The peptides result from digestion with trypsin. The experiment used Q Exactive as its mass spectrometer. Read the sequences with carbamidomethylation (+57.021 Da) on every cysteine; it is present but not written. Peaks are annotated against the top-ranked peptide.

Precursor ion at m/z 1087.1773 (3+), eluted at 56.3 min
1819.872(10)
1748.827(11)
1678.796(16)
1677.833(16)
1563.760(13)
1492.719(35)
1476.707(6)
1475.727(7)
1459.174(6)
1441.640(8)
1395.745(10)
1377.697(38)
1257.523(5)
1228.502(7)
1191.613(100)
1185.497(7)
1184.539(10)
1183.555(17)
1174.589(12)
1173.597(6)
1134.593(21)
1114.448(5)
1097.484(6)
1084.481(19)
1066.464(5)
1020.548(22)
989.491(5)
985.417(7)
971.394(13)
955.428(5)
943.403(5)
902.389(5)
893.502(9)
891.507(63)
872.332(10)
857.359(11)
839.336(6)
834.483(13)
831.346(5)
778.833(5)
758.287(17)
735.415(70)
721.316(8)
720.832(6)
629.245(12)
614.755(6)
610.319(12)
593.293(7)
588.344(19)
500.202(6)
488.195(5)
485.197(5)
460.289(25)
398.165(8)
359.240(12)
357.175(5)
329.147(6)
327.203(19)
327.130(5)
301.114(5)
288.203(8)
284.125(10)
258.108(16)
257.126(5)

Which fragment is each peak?
  288.20 y2
  359.24 y3
  460.29 y4
  588.34 y5
  735.42 y6
  834.48 y7
  891.51 y8
  1020.55 y9
  1134.59 y10
  1191.61 y11
  1377.70 y12
  1492.72 y13
  1563.76 y14
  1748.83 y16
  1819.87 y17
  327.20 b3
  610.32 b6
  1084.48 b10
  1183.56 b11
  1173.60 y11-H2O
  1174.59 y11-NH3
  593.29 b6-NH3
  1066.46 b10-H2O
  257.13 internal AAN
  258.11 internal QE
  284.13 internal PDA
  301.11 internal NAD
  327.13 internal NPD
  329.15 internal QEA
  357.18 internal EVQ
  398.17 internal NPDA
  500.20 internal PDASE
  629.25 internal PDASEE

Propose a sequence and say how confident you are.
IVNPDASEEEVQEAANADWGNEGVFQTALR (very strong)

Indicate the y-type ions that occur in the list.
y2, y3, y4, y5, y6, y7, y8, y9, y10, y11, y12, y13, y14, y16 and y17.

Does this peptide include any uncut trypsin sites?
There are none.

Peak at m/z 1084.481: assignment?
At m/z 1084.481: b10, corresponding to the first 10 residues (IVNPDASEEE), charge 1+.

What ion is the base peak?
The peak at m/z 1191.613 is the ion y11, which here means the last 11 residues (GNEGVFQTALR), charge 1+.